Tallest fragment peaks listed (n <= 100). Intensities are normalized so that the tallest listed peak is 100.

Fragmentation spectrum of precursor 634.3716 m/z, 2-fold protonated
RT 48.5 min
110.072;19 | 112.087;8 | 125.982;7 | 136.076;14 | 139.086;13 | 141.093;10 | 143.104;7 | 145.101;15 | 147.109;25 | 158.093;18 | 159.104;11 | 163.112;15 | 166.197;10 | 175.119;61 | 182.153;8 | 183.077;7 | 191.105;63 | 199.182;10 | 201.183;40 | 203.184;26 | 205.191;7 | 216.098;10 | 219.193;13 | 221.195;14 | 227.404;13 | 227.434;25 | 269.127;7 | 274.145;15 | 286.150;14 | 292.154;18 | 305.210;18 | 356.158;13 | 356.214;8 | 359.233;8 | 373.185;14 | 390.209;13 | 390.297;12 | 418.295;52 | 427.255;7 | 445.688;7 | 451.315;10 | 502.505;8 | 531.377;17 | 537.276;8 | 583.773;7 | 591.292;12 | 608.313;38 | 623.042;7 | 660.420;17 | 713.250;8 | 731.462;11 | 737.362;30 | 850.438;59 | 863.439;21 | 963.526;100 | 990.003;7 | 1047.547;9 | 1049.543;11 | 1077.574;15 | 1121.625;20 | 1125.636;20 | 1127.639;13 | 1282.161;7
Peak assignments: 175.119 (y1 +R), 390.209 (y3 +SQ), 537.276 (y4 +F), 608.313 (y5 +A), 737.362 (y6 +E), 850.438 (y7 +I), 418.295 (b1 +[iTRAQ8plex]-L), 531.377 (b2 +I), 660.420 (b3 +E), 731.462 (b4 +A), 158.093 (y1-17), 286.150 (y2-17), 373.185 (y3-17), 591.292 (y5-17), 390.297 (a1), 112.087 (imm. R-17), 305.210 (cleaved tag)
ID: [iTRAQ8plex]-LIEAFSQR
Posterior probability: 90%
Modified residues: an iTRAQ 8-plex tag on the N-terminus | Elemental formula: C50[13C]7H94N15[15N]O16 | Error: +3.7 ppm | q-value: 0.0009 | Measured neutral mass: 1266.729 Da

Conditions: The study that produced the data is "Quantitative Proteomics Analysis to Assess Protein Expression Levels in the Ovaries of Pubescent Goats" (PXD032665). Biological source: Capra hircus. The enzyme used for digestion was trypsin. Instrument: Q Exactive HF.